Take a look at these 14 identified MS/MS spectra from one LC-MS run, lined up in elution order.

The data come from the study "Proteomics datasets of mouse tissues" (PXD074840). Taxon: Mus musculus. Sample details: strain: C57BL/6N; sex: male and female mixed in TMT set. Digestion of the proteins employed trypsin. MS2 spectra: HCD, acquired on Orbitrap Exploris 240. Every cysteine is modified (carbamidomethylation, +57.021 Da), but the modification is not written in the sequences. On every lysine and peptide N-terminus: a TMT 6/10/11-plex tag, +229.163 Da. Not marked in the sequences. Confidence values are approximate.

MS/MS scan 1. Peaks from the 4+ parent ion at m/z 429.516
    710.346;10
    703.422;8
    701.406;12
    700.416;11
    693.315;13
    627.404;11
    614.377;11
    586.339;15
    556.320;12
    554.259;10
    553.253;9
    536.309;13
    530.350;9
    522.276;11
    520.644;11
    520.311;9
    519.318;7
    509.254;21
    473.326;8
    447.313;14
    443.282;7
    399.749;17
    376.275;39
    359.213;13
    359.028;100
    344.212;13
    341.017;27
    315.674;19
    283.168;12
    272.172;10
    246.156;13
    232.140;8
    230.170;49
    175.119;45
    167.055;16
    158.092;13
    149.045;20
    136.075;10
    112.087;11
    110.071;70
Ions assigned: 112.09 is Imm-R-NH3 | 230.17 is cleaved tag | 315.67 is b3++ | 376.28 is y1 | 473.33 is y2 | 530.35 is y3 | 536.31 is b5-NH3++ | 627.40 is y4
Proposed peptide: REDTKPGPK
P(correct): 0.90
Bonds covered: 5 of 8
Organism: Mus musculus
Neutral mass: 1714.035 Da

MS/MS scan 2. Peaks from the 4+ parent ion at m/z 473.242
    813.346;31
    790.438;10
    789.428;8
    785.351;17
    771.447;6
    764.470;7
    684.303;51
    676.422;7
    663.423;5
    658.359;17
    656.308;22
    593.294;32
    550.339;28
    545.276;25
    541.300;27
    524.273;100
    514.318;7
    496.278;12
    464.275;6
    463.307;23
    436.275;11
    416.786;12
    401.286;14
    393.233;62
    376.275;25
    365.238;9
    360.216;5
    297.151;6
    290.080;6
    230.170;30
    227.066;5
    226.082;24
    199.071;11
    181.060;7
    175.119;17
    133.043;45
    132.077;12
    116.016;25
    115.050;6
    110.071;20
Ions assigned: 133.04 is Imm-C(cam) | 230.17 is cleaved tag | 290.08 is int(CE) | 365.24 is a1 | 376.28 is y1 | 393.23 is b1 | 463.31 is y2 | 496.28 is a2 | 524.27 is b2 | 550.34 is y3 | 656.31 is a3 | 663.42 is y4 | 684.30 is b3 | 764.47 is y5 | 785.35 is a4 | 813.35 is b4
Proposed peptide: YMCENQATISSK
P(correct): 0.99
Bonds covered: 9 of 11
Organism: Mus musculus
Neutral mass: 1888.939 Da

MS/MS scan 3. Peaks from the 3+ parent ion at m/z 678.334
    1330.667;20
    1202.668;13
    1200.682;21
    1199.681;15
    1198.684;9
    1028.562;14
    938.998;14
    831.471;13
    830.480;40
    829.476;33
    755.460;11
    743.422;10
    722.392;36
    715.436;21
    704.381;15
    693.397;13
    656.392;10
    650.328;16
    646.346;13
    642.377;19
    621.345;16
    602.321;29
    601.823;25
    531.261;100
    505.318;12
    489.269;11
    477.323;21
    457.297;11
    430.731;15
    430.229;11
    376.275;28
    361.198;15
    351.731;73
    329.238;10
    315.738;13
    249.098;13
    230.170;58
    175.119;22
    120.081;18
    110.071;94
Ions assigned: 120.08 is Imm-F | 175.12 is y1 | 230.17 is cleaved tag | 329.24 is b1 | 457.30 is b2 | 656.39 is b4 | 743.42 is b5
Proposed peptide: VQAQSPNDGLDFQDNR
P(correct): 0.90
Bonds covered: 5 of 15
Organism: Mus musculus
Neutral mass: 2031.980 Da

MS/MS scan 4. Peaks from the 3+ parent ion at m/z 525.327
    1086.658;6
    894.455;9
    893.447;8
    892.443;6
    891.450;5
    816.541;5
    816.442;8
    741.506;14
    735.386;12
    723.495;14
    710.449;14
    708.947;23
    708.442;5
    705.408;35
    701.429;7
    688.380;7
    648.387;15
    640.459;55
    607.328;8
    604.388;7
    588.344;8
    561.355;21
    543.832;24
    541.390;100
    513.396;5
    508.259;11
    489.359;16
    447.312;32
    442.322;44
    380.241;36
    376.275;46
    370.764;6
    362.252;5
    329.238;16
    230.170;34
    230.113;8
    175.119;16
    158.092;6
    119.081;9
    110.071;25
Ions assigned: 230.11 is int(TQ) | 230.17 is cleaved tag | 329.24 is b1 | 376.28 is y1 | 442.32 is b2 | 447.31 is y2 | 513.40 is a3 | 541.39 is b3 | 561.36 is y3 | 640.46 is b4 | 648.39 is y4 | 688.38 is y5-NH3 | 705.41 is y5 | 723.50 is b5-H2O | 741.51 is b5 | 816.44 is y6-NH3
Proposed peptide: VLVVTQGSNAK
P(correct): 0.99
Bonds covered: 10 of 10
Organism: Mus musculus
Neutral mass: 1572.959 Da

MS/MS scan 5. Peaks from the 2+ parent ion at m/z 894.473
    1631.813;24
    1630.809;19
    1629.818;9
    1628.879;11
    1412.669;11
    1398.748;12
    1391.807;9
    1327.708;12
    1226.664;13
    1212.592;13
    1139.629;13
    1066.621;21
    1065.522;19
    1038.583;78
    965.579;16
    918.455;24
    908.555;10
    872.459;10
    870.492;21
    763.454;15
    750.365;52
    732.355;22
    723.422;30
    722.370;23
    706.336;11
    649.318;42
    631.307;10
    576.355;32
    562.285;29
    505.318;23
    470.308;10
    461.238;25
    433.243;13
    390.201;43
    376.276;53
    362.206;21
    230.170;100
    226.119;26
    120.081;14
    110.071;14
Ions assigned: 120.08 is Imm-F | 230.17 is cleaved tag | 362.21 is a1 | 376.28 is y1 | 390.20 is b1 | 433.24 is a2 | 461.24 is b2 | 505.32 is y2 | 562.29 is b3 | 576.36 is y3 | 631.31 is b4-H2O | 649.32 is b4 | 722.37 is a5 | 723.42 is y4 | 732.36 is b5-H2O | 750.37 is b5 | 870.49 is y5 | 918.46 is b7 | 1038.58 is y7 | 1065.52 is b8 | 1139.63 is y8 | 1212.59 is b9 | 1226.66 is y9 | 1327.71 is y10 | 1398.75 is y11 | 1412.67 is b11
Proposed peptide: CATSTPAFFAEK
P(correct): 0.99
Bonds covered: 10 of 11
Organism: Mus musculus
Neutral mass: 1786.931 Da

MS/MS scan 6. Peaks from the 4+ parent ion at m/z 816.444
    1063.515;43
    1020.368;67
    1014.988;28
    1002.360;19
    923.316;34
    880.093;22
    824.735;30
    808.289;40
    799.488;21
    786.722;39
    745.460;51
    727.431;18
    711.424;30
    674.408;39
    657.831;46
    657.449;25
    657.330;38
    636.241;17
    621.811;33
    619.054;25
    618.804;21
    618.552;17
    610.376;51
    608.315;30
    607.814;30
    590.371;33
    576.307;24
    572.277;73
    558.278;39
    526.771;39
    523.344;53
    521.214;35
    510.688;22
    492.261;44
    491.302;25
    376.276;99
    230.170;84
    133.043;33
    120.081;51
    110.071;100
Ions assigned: 110.07 is Imm-H | 120.08 is Imm-F | 230.17 is cleaved tag | 376.28 is y1 | 491.30 is y2 | 590.37 is y3 | 657.83 is y9-H2O++ | 727.43 is y4 | 745.46 is b6++
Proposed peptide: WKKPFDPENTEEAEFHVDK
P(correct): 0.90
Bonds covered: 5 of 18
Organism: Mus musculus
Neutral mass: 3261.747 Da

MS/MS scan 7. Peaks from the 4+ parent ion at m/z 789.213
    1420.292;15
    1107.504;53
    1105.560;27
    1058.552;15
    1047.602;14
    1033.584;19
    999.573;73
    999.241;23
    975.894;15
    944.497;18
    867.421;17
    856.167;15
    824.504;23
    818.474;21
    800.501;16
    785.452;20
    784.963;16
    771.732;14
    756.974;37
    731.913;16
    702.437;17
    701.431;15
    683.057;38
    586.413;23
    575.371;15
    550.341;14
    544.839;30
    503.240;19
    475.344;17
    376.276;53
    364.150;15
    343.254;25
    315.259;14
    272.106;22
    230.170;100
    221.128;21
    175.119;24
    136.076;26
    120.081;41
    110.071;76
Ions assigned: 136.08 is Imm-Y | 175.12 is y1 | 230.17 is cleaved tag | 315.26 is a1 | 343.25 is b1 | 544.84 is b6++ | 701.43 is y7 | 785.45 is b15+++ | 800.50 is y8 | 818.47 is b16+++ | 856.17 is b17+++ | 1033.58 is y17++
Proposed peptide: IVSSKDYCVTANSKLVIITAGAR
P(correct): 0.90
Bonds covered: 6 of 22
Organism: Mus musculus
Neutral mass: 3152.823 Da

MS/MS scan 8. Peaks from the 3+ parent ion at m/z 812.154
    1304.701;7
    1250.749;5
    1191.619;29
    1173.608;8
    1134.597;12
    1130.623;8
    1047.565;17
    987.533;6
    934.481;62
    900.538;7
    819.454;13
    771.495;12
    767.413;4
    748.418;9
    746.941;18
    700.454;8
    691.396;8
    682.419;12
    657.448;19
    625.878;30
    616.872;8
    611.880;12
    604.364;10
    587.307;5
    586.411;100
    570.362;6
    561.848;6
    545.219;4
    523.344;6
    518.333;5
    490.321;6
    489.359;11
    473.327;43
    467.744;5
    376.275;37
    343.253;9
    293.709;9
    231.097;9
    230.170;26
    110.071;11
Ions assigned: 230.17 is cleaved tag | 293.71 is y3++ | 376.28 is y1 | 473.33 is y2 | 518.33 is b5++ | 561.85 is b6++ | 586.41 is y3 | 616.87 is b7-H2O++ | 625.88 is b7++ | 682.42 is b8++ | 691.40 is y10-H2O++ | 700.45 is y4 | 746.94 is b9++ | 1250.75 is b7
Proposed peptide: KTLFSSQIEELNLPK
P(correct): 0.99
Bonds covered: 9 of 14
Organism: Mus musculus
Neutral mass: 2433.440 Da
Probably mixed in: IFNSGADLSGITEENAPLK, 3+, precursor 812.11. Ions: 489.36 is y2 | 490.32 is b2 | 604.36 is b3 | 657.45 is y4 | 748.42 is b5 | 771.50 is y5 | 819.45 is b6 | 900.54 is y6 | 934.48 is b7 | 1047.57 is b8 | 1130.62 is y8 | 1134.60 is b9 | 1191.62 is b10 | 1304.70 is b11

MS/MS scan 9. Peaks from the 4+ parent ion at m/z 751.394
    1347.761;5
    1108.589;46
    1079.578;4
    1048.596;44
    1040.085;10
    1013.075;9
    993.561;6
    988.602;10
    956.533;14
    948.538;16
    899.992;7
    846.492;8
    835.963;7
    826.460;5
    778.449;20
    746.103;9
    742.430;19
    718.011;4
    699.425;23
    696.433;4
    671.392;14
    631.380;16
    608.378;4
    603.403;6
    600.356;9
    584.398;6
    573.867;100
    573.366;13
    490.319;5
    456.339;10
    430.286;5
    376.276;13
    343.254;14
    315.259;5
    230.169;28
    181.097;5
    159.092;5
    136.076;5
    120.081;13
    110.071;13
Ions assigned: 110.07 is Imm-H | 120.08 is Imm-F | 136.08 is Imm-Y | 230.17 is cleaved tag | 376.28 is y1 | 430.29 is a2 | 600.36 is b4 | 671.39 is b5 | 742.43 is b6 | 948.54 is y7 | 1079.58 is y8
Proposed peptide: EVAAAAPTLPFYYYHMPSMTGVK
P(correct): 0.90
Bonds covered: 6 of 22
Organism: Mus musculus
Neutral mass: 3001.547 Da

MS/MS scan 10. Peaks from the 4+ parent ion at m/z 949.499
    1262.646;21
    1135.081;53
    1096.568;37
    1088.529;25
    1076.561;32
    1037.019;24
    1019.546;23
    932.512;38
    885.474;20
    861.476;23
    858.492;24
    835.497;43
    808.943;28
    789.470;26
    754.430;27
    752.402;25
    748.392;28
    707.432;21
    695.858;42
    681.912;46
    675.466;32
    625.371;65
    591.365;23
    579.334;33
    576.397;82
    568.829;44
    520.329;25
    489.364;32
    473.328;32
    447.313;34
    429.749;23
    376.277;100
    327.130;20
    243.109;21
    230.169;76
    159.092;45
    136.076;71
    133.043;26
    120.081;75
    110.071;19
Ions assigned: 133.04 is Imm-C(cam) | 136.08 is Imm-Y | 159.09 is Imm-W | 327.13 is int(PND) | 376.28 is y1 | 489.36 is y2 | 576.40 is y3 | 675.47 is y4 | 748.39 is b5 | 835.50 is y5 | 861.48 is b6 | 932.51 is b7 | 1019.55 is b8 | 1076.56 is b9 | 1262.65 is b10
Proposed peptide: LGSTCLASGWGSINQLIYQNPNDLQCVSIK
P(correct): 0.90
Bonds covered: 11 of 29
Organism: Mus musculus
Neutral mass: 3793.967 Da

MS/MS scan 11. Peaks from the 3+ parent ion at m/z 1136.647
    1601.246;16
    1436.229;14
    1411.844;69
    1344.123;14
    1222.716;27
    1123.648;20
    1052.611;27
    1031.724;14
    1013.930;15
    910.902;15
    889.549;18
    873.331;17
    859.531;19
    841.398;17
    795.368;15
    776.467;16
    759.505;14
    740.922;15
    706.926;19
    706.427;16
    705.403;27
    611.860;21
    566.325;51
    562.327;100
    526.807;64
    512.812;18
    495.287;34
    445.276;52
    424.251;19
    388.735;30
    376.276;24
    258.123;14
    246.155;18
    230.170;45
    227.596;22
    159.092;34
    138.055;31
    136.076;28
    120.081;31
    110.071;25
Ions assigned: 110.07 is Imm-H | 120.08 is Imm-F | 136.08 is Imm-Y | 159.09 is Imm-W | 230.17 is cleaved tag | 258.12 is int(WA) | 376.28 is y1 | 388.74 is b6++ | 424.25 is b2 | 445.28 is b7++ | 495.29 is b3 | 526.81 is b8++ | 562.33 is b9++ | 566.33 is b4 | 611.86 is b10++ | 706.43 is y10++ | 706.93 is y10++ M+1 | 759.51 is y4 | 776.47 is b6 | 889.55 is b7 | 1052.61 is b8 | 1123.65 is b9 | 1222.72 is b10 | 1411.84 is y10
Proposed peptide: GHAAPILYAVWAEAGFLPEAELLNLRK
P(correct): 0.90
Bonds covered: 11 of 26
Organism: Mus musculus
Neutral mass: 3406.919 Da

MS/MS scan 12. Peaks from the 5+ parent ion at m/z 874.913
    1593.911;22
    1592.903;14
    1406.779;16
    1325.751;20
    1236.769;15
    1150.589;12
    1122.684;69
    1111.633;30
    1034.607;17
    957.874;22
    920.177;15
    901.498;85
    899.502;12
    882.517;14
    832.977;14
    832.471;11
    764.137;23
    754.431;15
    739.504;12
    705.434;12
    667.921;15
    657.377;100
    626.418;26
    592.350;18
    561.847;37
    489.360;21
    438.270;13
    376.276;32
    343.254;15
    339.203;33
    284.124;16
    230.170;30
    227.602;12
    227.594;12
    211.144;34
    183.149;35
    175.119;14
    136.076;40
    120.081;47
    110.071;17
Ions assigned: 110.07 is Imm-H | 120.08 is Imm-F | 136.08 is Imm-Y | 183.15 is int(PL-CO) | 211.14 is int(PL) | 230.17 is cleaved tag | 284.12 is int(PGE) | 339.20 is int(PLQ) | 343.25 is b1 | 376.28 is y1 | 438.27 is int(PLQV) | 489.36 is y2 | 561.85 is y8++ | 626.42 is y3 | 657.38 is b4 | 667.92 is y10++ | 739.50 is y4 | 754.43 is b5 | 901.50 is b6 | 1111.63 is b8 | 1122.68 is y8
Proposed peptide: LAQDPFPLYPGELLEKDITPLQVVLPNTALHLK
P(correct): 0.90
Bonds covered: 11 of 32
Organism: Mus musculus
Neutral mass: 4369.529 Da

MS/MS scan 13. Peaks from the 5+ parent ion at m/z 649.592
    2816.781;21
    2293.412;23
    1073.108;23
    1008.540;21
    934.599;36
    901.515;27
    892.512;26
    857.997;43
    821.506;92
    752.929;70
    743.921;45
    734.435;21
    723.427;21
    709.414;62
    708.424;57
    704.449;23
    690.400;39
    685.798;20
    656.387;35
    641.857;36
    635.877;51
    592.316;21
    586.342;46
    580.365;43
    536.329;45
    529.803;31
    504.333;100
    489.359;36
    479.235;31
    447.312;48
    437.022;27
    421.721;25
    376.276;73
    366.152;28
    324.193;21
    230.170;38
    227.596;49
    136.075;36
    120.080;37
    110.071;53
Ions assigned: 120.08 is Imm-F | 230.17 is cleaved tag | 376.28 is y1 | 447.31 is y2 | 504.33 is y3 | 529.80 is b5++ | 586.34 is b6++ | 635.88 is b7++ | 704.45 is y5 | 709.41 is b8++ | 743.92 is b9-H2O++ | 752.93 is b9++ | 858.00 is b11++ | 892.51 is b12-H2O++ | 901.52 is b12++
Proposed peptide: NQDKNIVFSPLSISAALALVSLGAK
P(correct): 0.90
Bonds covered: 11 of 24
Organism: Mus musculus
Neutral mass: 3242.924 Da

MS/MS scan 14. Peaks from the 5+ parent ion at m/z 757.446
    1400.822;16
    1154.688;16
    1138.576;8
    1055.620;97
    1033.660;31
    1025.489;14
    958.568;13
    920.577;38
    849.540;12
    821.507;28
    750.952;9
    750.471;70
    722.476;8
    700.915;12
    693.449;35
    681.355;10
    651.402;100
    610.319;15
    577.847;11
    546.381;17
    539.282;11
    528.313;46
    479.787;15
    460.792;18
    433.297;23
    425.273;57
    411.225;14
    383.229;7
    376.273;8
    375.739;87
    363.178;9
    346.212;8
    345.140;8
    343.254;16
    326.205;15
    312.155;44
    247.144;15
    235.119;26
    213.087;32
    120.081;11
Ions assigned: 120.08 is Imm-F | 213.09 is int(PD) | 235.12 is int(PH) | 247.14 is int(VF) | 312.16 is int(PDV) | 343.25 is b1 | 345.14 is int(TGAD) | 346.21 is int(VFV) | 363.18 is int(PHQ) | 376.27 is y1 | 411.23 is int(PDVV) | 433.30 is y2 | 479.79 is y6++ | 528.31 is y7++ | 539.28 is int(PDVVQ) | 546.38 is y3 | 577.85 is y8++ | 610.32 is int(PDVVQA) | 651.40 is b4 | 693.45 is y4 | 700.92 is y10++ | 722.48 is a5 | 750.47 is b5 | 821.51 is y5 | 849.54 is b6 | 920.58 is b7 | 958.57 is y6 | 1033.66 is b8 | 1055.62 is y7 | 1154.69 is y8 | 1400.82 is y10
Proposed peptide: LPPNVVAIPDVVQAATGADILVFVVPHQFIGK
P(correct): 0.90
Bonds covered: 15 of 31
Organism: Mus musculus
Neutral mass: 3782.194 Da